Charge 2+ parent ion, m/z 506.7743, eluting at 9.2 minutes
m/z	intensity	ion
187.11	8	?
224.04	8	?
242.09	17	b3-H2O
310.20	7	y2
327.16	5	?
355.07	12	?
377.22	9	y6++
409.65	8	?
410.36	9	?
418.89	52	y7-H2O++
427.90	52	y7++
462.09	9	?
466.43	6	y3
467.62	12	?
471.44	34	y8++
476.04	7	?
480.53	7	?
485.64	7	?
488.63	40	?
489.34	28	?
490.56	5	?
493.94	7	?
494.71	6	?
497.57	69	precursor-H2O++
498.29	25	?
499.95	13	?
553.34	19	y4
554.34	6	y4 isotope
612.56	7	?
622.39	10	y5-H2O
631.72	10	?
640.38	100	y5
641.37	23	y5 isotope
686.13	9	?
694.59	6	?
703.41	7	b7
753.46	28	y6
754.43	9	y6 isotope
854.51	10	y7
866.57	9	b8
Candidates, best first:
1. ASTISSRYK (confidence 0.99)
Error: -0.9 ppm
Share of listed intensity explained: 65%
Backbone bonds with an ion: 8 of 8
Source protein: Uncharacterized protein YccF (yccF, O34478)
Observed mass: 1011.534 Da
Order taken from the database: none

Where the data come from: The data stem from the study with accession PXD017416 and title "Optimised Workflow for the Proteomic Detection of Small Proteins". Derived from Bacillus subtilis subsp. subtilis str. 168. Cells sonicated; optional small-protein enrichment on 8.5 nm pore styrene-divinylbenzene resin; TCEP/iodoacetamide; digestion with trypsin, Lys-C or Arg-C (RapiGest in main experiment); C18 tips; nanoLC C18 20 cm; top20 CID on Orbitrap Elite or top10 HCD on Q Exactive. Cleavage enzyme: trypsin. Fragmentation method: CID. Expect fragment mass errors of up to 0.5 m/z.